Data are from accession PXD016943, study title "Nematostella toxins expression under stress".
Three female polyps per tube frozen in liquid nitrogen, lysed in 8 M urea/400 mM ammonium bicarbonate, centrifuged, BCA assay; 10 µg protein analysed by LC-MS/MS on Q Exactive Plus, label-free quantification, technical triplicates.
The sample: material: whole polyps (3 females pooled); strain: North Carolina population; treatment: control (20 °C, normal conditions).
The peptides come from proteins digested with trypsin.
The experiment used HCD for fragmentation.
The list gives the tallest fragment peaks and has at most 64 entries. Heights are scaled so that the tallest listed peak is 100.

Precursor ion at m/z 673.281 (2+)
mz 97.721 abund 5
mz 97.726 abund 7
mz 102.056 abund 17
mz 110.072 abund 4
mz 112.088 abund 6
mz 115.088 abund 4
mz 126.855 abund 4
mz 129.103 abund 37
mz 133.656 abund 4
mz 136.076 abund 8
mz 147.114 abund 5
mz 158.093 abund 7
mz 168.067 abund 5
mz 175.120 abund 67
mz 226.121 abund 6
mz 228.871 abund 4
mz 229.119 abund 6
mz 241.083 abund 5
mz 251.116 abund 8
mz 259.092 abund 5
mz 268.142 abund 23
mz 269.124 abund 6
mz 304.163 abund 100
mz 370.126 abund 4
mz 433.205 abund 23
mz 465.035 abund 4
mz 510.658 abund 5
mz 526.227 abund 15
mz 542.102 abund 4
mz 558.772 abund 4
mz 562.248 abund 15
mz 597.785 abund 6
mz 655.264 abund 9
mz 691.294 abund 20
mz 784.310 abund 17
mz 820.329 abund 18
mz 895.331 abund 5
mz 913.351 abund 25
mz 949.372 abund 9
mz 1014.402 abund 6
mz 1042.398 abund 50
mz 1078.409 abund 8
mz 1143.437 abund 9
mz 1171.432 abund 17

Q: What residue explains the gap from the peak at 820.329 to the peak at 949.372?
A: Observed difference: 129.043. Matching residue: glutamate (E). Residue mass: 129.043.

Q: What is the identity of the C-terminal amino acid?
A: Arginine, symbol R.

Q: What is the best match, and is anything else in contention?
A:
  (-17.03)-QREEEEEEER [secure]

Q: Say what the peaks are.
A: 102.056 is Imm-E | 112.088 is Imm-R-NH3 | 158.093 is y(1)-NH3+ | 175.120 is y(1)+ | 241.083 is int. EE-H2O | 251.116 is b(2)-NH3+ | 259.092 is int. EE | 268.142 is b(2)+ | 304.163 is y(2)+ | 433.205 is y(3)+ | 526.227 is b(4)+ | 562.248 is y(4)+ | 655.264 is b(5)+ | 691.294 is y(5)+ | 784.310 is b(6)+ | 820.329 is y(6)+ | 895.331 is b(7)-H2O+ | 913.351 is b(7)+ | 949.372 is y(7)+ | 1014.402 is a(8)+ | 1042.398 is b(8)+ | 1078.409 is y(8)+ | 1171.432 is b(9)+

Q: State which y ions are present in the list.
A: y1, y2, y3, y4, y5, y6, y7 and y8.